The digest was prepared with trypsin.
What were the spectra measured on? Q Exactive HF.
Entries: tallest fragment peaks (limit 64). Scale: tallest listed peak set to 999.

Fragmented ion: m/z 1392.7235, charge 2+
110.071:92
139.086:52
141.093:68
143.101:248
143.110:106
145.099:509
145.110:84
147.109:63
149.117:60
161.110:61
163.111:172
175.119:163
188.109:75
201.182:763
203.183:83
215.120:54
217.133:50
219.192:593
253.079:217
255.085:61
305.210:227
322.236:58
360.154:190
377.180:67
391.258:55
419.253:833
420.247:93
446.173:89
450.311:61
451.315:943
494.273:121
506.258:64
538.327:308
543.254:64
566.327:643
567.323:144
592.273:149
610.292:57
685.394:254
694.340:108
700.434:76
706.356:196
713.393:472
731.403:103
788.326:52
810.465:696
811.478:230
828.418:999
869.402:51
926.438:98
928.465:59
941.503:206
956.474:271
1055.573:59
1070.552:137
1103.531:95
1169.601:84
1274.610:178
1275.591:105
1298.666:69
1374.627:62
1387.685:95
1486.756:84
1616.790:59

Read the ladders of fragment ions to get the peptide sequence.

The 2+ precursor ion, m/z 1392.7235, has neutral mass 2783.432 Da.

y ladder, read from the C-terminal end, beginning with water plus a proton (19.018):
y1 451.315: +432.297 = K(+304.21)
y 810.465: +359.150 = a gap, left open
y 941.503: +131.038 = M
y 1070.552: +129.049 = E
y 1169.601: +99.049 = V
Subtract the last y ion from the whole peptide (MH+): 1614.84 = a gap, left open

b ladder from the N-terminus, baseline proton = 1.007:
b1 419.253: +418.246 = N with the terminal +304.21
b2 566.327: +147.074 = F
b3 713.393: +147.066 = F
b4 828.418: +115.025 = possibly D
b5 956.474: +128.056 = Q
b6 1103.531: +147.057 = F
b8 1274.610: +171.079 = a gap, perhaps G + N
b9 1387.685: +113.075 = L/I
b10 1486.756: +99.071 = V

Joining the ladders at b 1486.756 and y 1169.601: 129.09 = E

Sequence with mass gaps: [iTRAQ8plex]-NFF<115.025>QF<171.079>LVEVEM<359.150>K[iTRAQ8plex]. Any L could be I.

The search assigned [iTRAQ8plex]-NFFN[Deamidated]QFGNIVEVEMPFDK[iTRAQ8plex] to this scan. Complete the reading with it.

115.025: N[Deamidated], 115.027 by calculation
171.079: GN, 171.064 by calculation
359.150: PFD, 359.148 by calculation
Calculated mass 2783.409 Da; observed 2783.432 Da.

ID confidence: 90%
Explained peaks: intact tag 305.210, internal-PFD 360.154, a1 391.258, b1 419.253, y1 451.315, a2 538.327, b2 566.327, a3 685.394, b3 713.393, y4 810.465, b4 828.418, y5 941.503, b5 956.474, y6 1070.552, b6 1103.531, y7 1169.601, b8 1274.610, y8 1298.666, b9 1387.685, b10 1486.756